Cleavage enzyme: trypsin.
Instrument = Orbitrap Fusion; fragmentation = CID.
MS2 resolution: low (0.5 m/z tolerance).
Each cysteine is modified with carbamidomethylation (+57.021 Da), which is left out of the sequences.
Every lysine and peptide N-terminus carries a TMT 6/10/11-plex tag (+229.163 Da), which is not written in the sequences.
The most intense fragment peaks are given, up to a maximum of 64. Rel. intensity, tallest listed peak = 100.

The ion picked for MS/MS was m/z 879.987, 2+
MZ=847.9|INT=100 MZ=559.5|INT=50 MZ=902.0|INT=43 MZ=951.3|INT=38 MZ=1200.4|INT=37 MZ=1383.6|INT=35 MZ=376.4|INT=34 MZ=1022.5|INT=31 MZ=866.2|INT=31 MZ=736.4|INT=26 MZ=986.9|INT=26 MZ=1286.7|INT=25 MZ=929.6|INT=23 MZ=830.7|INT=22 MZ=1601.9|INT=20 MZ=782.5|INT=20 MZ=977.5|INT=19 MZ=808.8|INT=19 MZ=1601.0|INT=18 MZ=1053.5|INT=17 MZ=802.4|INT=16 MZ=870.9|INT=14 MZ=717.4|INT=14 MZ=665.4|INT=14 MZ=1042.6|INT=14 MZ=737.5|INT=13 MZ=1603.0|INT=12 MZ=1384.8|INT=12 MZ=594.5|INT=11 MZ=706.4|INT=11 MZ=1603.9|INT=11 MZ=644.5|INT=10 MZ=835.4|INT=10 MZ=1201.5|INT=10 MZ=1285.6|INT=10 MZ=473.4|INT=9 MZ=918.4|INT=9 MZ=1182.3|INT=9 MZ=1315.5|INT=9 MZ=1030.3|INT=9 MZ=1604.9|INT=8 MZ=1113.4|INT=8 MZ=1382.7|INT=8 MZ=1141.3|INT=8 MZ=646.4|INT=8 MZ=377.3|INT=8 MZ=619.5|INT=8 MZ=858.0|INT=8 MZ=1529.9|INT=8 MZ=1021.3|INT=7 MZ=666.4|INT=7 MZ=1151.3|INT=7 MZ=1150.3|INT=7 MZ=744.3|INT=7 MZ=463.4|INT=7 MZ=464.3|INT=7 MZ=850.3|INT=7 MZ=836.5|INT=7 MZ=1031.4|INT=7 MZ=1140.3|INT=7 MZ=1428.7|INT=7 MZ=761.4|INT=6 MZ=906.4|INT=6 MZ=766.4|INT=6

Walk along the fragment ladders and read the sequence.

Since the precursor at m/z 879.987 has charge 2+, its neutral mass is 1757.959 Da.

y ladder as read from the C-terminus, with water plus a proton (19.018) as the base:
y1 376.4: +357.4 = K(+229.16)
y3 619.5: +243.1 = a gap (could be D + Q, or E + N, or G + W, or R + S, in either order)
y4 782.5: +163.0 = Y
y5 929.6: +147.1 = F
y6 1042.6: +113.0 = L/I
y8 1200.4: +157.8 = a gap (could be A + S, or G + T, in either order)
y9 1315.5: +115.1 = D
y10 1428.7: +113.2 = L/I
MH+ exceeds the last y ion by 330.3, corresponding to T with the terminal +229.16

The b-ion series, read from the N-terminus, with a start of 1.007 (one proton):
b ion 559.5: +558.5 = unidentified residues
b ion 646.4: +86.9 = S
b ion 717.4: +71.0 = A
b ion 830.7: +113.3 = L/I
b ion 977.5: +146.8 = F
b ion 1383.6: +406.1 = unidentified residues
Last b ion to MH+ minus water: 357.4 = K(+229.16)

So far the sequence reads TLDSALFY(243.1 Da)K, with masses in place of the unread parts. Each L may be isoleucine.

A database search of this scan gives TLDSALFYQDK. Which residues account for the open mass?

243.1: QD, 243.086 by calculation
The whole peptide comes to 1757.961 Da, against 1757.959 measured.

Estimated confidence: high, 99%
What each peak is:
- 376.4: y1
- 619.5: y3
- 782.5: y4
- 929.6: y5
- 1042.6: y6
- 1200.4: y8
- 1315.5: y9
- 1428.7: y10
- 559.5: b3
- 646.4: b4
- 717.4: b5
- 830.7: b6
- 977.5: b7
- 1383.6: b10
- 473.4: y2-H2O
- 870.9: prec-H2O++
- 377.3: y1 isotope
- 1201.5: y8 isotope